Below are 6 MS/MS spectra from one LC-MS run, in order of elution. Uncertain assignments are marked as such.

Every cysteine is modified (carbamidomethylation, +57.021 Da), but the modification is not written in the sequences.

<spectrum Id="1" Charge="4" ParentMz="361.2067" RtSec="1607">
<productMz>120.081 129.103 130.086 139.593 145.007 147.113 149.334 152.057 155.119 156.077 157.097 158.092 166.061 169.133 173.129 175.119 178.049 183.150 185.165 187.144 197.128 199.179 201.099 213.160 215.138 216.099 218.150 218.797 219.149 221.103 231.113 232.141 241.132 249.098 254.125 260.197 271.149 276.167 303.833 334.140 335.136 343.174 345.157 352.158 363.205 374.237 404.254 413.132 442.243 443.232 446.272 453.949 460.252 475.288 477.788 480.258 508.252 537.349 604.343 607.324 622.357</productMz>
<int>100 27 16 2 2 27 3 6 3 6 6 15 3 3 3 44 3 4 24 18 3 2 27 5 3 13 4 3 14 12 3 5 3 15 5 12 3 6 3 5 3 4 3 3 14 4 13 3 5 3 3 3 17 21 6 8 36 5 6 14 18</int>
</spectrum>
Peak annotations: [(175.119, "y1 +R"), (276.167, "y2 +T"), (363.205, "y3 +S"), (460.252, "y4 +P"), (607.324, "y5 +F"), (271.149, "b2 +NR"), (158.092, "y1-NH3"), (442.243, "y4-H2O"), (443.232, "y4-NH3"), (254.125, "b2-NH3"), (120.081, "imm(F)")]
Best match: NRPTRPIFPSTR (prob. 99%)
Error: +1.9 ppm; Explained intensity: 35%; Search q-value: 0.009; From protein: Glycosyltransferase (PMI2517, B4EXB6); Residues: 130-141

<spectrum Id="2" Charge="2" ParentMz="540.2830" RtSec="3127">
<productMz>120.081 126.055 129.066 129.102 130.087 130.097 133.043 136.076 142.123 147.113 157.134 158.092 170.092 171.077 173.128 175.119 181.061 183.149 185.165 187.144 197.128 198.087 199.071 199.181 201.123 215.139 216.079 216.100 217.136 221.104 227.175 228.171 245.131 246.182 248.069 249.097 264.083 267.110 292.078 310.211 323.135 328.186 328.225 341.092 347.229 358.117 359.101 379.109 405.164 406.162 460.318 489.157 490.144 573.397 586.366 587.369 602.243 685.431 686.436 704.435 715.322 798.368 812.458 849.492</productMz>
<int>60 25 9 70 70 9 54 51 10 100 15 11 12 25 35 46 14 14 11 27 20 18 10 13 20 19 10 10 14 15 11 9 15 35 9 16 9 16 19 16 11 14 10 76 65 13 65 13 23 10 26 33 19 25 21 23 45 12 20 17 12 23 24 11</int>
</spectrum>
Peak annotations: [(147.113, "y1 +K"), (246.182, "y2 +V"), (347.229, "y3 +T"), (460.318, "y4 +I"), (573.397, "y5 +L"), (704.435, "y6 +M"), (216.100, "b2 +QS"), (129.102, "y1-H2O"), (130.087, "y1-NH3"), (228.171, "y2-H2O"), (198.087, "b2-H2O"), (199.071, "b2-NH3"), (358.117, "b3-H2O"), (359.101, "b3-NH3"), (489.157, "b4-H2O"), (490.144, "b4-NH3"), (602.243, "b5-H2O"), (715.322, "b6-H2O"), (310.211, "internal LIT-H2O"), (328.225, "internal LIT"), (379.109, "internal SCM"), (405.164, "internal CML"), (133.043, "imm(C(cam))")]
Best match: QSCMLITVK (prob. 99%)
Error: -0.0 ppm; Explained intensity: 48%; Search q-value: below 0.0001; From protein: 2-octaprenyl-3-methyl-6-methoxy-1,4-benzoquinol hydroxylase (ubiF, B4EV29); Residues: 188-196

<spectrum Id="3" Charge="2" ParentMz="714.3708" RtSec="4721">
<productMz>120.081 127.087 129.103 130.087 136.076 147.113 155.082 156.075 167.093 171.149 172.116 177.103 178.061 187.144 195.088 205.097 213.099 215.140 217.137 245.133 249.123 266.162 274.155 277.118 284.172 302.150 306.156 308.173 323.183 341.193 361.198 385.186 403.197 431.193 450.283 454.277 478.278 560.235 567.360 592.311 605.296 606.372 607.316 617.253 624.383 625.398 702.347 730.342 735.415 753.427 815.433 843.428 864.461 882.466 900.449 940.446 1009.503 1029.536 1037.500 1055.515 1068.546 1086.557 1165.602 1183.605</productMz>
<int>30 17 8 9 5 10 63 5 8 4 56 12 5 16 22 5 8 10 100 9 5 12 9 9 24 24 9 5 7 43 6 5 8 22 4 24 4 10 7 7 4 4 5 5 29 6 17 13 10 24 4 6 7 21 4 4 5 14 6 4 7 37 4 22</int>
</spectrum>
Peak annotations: [(147.113, "y1 +K"), (284.172, "y2 +H"), (341.193, "y3 +G"), (454.277, "y4 +I"), (567.360, "y5 +L"), (624.383, "y6 +G"), (753.427, "y7 +E"), (882.466, "y8 +E"), (1029.536, "y9 +F"), (1086.557, "y10 +G"), (1183.605, "y11 +P"), (592.311, "y11++"), (245.133, "b2 +MI"), (129.103, "y1-H2O"), (130.087, "y1-NH3"), (266.162, "y2-H2O"), (323.183, "y3-H2O"), (735.415, "y7-H2O"), (864.461, "y8-H2O"), (1068.546, "y10-H2O"), (1165.602, "y11-H2O"), (217.137, "a2"), (127.087, "internal PG-CO"), (155.082, "internal PG"), (167.093, "internal GH-CO"), (177.103, "internal GF-CO"), (195.088, "internal GH"), (205.097, "internal GF"), (249.123, "internal FE-CO"), (277.118, "internal FE"), (302.150, "internal PGF"), (308.173, "internal IGH"), (431.193, "internal PGFE"), (560.235, "internal PGFEE"), (617.253, "internal PGFEEG"), (120.081, "imm(F)")]
Best match: MIPGFEEGLIGHK (prob. 99%)
Error: -0.6 ppm; Explained intensity: 74%; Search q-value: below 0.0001; From protein: Trigger factor (tig, B4EU52); Residues: 194-206

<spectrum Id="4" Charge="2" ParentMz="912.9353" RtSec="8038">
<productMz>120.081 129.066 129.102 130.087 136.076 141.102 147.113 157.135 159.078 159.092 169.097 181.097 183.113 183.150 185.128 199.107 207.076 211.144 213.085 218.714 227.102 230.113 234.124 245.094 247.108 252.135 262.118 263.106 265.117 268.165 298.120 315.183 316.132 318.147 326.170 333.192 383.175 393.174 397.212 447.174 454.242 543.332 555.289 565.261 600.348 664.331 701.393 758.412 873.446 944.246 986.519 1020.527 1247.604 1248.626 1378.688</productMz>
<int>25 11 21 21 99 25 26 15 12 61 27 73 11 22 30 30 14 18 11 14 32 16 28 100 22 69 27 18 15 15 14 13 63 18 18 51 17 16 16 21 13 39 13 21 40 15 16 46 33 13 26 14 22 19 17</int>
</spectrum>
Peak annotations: [(147.113, "y1 +K"), (333.192, "y2 +W"), (543.332, "y4 +PL"), (600.348, "y5 +G"), (701.393, "y6 +T"), (758.412, "y7 +G"), (873.446, "y8 +D"), (986.519, "y9 +I"), (1378.688, "y12 +TQY"), (245.094, "b2 +M[Oxidation]P"), (316.132, "b3 +A"), (447.174, "b4 +M"), (129.102, "y1-H2O"), (130.087, "y1-NH3"), (315.183, "y2-H2O"), (181.097, "b2-CH4SO"), (252.135, "b3-CH4SO"), (298.120, "b3-H2O"), (383.175, "b4-CH4SO"), (141.102, "internal PA-CO"), (169.097, "internal PA"), (183.150, "internal PL-CO"), (211.144, "internal PL"), (230.113, "internal TQ"), (268.165, "internal GPL"), (393.174, "internal TQY"), (454.242, "internal GPLW"), (136.076, "imm(Y)"), (159.092, "imm(W)")]
Best match: M[Oxidation]PAMTQYIDGTGPLWK (prob. 99%)
Error: -1.4 ppm; Explained intensity: 68%; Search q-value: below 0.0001; From protein: Carbon starvation protein (cstA, B4EU80); Residues: 309-324

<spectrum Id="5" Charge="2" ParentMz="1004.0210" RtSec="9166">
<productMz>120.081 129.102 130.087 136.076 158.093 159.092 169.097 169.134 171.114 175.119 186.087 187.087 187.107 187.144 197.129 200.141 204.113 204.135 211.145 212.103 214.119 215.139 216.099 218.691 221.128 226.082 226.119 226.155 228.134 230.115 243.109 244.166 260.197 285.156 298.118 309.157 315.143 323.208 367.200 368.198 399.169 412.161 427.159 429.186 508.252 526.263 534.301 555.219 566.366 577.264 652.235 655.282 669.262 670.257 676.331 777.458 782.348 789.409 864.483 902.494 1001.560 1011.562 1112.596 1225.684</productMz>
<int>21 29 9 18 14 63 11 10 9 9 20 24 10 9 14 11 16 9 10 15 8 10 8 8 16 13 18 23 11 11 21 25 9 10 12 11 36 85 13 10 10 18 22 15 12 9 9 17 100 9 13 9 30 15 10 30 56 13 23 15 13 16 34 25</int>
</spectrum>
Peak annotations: [(244.166, "y2 +PK"), (566.366, "y5 +PPK"), (777.458, "y7 +PN"), (864.483, "y8 +S"), (1011.562, "y9 +F"), (1112.596, "y10 +T"), (1225.684, "y11 +L"), (427.159, "b3 +[Gln->pyro-Glu]-QEW"), (555.219, "b4 +Q"), (669.262, "b5 +N"), (782.348, "b6 +L"), (129.102, "y1-H2O"), (130.087, "y1-NH3"), (226.155, "y2-H2O"), (652.235, "b5-NH3"), (399.169, "a3"), (187.144, "internal LT-CO"), (197.129, "internal LT-H2O"), (200.141, "internal NL-CO"), (212.103, "internal PN"), (215.139, "internal LT"), (228.134, "internal NL"), (243.109, "internal QN"), (309.157, "internal PNP"), (315.143, "internal WQ"), (323.208, "internal PPK"), (429.186, "internal WQN"), (534.301, "internal PNPPK"), (120.081, "imm(F)"), (159.092, "imm(W)")]
Best match: [Gln->pyro-Glu]-QEWQNLLTFSPNPPKPK (prob. 98%)
Error: +0.6 ppm; Explained intensity: 65%; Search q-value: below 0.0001; From protein: peptidoglycan lytic exotransglycosylase (slt, B4EY49); Residues: 109-125

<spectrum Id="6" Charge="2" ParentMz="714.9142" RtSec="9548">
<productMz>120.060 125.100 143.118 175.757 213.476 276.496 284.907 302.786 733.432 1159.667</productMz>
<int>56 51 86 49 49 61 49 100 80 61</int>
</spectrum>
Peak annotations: [(733.432, "y6"), (1159.667, "y10"), (143.118, "a2")]
Best match: GLVPSELGQLIFR (prob. 60%)

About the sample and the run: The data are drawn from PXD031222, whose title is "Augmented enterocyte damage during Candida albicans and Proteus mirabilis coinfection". Species listed for the study: Candida albicans and Proteus mirabilis HI4320. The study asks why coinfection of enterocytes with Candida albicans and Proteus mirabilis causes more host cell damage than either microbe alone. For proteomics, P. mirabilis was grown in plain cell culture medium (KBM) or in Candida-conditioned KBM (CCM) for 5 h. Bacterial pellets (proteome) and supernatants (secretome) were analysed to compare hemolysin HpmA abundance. The sample: strain: HI4320; medium: KBM cell culture medium; treatment: none (unconditioned medium); time: 5 h. The peptides come from proteins digested with trypsin. Mass spectrometer used: Q Exactive HF.